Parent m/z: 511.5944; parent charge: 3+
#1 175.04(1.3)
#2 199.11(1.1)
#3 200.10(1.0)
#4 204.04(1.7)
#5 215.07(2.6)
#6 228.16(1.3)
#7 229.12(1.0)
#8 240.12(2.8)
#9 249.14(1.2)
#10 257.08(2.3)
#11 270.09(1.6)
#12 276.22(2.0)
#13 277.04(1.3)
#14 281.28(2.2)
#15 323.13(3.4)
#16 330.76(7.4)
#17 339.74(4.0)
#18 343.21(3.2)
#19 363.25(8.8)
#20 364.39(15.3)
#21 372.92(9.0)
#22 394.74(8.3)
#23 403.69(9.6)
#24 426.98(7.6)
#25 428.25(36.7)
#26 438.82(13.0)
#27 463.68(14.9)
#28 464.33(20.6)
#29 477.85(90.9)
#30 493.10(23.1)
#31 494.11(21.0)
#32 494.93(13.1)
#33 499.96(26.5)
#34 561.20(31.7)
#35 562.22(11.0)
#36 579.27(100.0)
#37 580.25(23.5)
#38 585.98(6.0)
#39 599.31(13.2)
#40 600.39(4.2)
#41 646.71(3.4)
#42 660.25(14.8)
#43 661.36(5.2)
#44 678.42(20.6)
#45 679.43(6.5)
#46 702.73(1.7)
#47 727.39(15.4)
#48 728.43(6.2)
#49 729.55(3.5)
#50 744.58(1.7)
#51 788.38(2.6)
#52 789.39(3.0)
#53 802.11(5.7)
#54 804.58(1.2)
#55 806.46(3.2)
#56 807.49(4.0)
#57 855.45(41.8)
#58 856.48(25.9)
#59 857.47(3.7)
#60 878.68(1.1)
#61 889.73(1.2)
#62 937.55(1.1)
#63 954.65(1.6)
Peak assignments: 363.25 [y3 +STR], 464.33 [y4 +T], 579.27 [y5 +D], 678.42 [y6 +V], 339.74 [y6++], 806.46 [y7 +Q], 403.69 [y7++], 599.31 [b4], 727.39 [b5 +Q], 364.39 [b5++], 855.45 [b6 +Q], 428.25 [b6++], 477.85 [b7++ +V], 585.98 [b9++ +DT], 330.76 [y6-H2O++], 788.38 [y7-H2O], 789.39 [y7-NH3], 394.74 [y7-H2O++], 580.25 [y5 iso1], 600.39 [b4 iso1], 679.43 [y6 iso1], 728.43 [b5 iso1], 856.48 [b6 iso1]
Putative peptide: [Carbamidomethyl]-WELLQQVDTSTR
ID confidence: 70%

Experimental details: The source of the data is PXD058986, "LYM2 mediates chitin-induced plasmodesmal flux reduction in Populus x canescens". Source species: Populus tremula x Populus alba. The study asks whether poplar LYM2 paralogs and PcLYM2-2 splice variants are made as proteins and bind chitin. Leaf protein extracts of soil-grown grey poplar were enriched on chitin magnetic beads, and the pull-downs were separated by SDS-PAGE, digested in-gel and analysed by LC-MS/MS; there is no control group. The sample: strain: INRA 717-1B4; material: leaf; extract: chitin bead affinity pull-down, SDS-PAGE gel slice in-gel tryptic digest. The sample was digested using trypsin. The data come from LTQ Orbitrap Velos. The fragment scans are low resolution (about ±0.5 m/z).